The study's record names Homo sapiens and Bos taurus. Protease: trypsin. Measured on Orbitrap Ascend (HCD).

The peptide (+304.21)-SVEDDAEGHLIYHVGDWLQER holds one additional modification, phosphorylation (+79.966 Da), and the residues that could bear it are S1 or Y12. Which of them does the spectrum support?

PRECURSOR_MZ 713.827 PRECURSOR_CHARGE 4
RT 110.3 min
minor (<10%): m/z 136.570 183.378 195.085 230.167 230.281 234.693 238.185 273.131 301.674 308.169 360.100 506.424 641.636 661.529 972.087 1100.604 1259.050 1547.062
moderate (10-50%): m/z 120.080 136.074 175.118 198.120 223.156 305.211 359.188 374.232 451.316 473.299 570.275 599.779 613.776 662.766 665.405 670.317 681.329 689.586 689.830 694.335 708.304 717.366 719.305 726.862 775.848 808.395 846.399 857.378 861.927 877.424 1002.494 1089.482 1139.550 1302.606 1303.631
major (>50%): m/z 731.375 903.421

A fit to b9++ at 662.766, b10++ at 719.305 and b11++ at 775.848 is obtained with S1 and not with Y12. So it is S1: (+304.21)-S(+79.97)VEDDAEGHLIYHVGDWLQER.

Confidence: secure, 99%
Identified fragments: 175.118 is y1; 731.375 is y5; 846.399 is y6; 903.421 is y7; 1002.494 is y8; 1139.550 is y9; 570.275 is y9++; 1302.606 is y10; 861.927 is y14++; 662.766 is b9++; 719.305 is b10++; 775.848 is b11++; 857.378 is b12++; 473.299 is b2-H3PO4; 717.366 is b4-H3PO4; 1089.482 is b8-H3PO4; 613.776 is b9-H3PO4++; 670.317 is b10-H3PO4++; 726.862 is b11-H3PO4++; 808.395 is b12-H3PO4++; 195.085 is int. GH; 308.169 is int. GHL; 360.100 is int. EDD; 136.074 is imm(Y); 305.211 is cleaved tag